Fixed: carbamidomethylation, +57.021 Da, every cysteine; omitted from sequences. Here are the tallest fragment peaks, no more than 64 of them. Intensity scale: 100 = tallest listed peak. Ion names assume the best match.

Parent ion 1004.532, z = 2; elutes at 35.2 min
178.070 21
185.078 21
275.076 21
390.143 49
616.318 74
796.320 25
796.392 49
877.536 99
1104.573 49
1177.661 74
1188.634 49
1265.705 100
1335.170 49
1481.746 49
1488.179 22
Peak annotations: y11+ at 1177.661 | b3+ +CQT at 390.143 | b5+ +LI at 616.318
Best candidate: CQTLIQSGMLPLAYTLAK - 0.60; none of these - 0.40

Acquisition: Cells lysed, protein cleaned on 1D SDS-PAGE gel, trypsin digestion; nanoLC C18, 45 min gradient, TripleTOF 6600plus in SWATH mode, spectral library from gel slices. The proteins were cleaved with trypsin. Spectrometer: TripleTOF 6600+.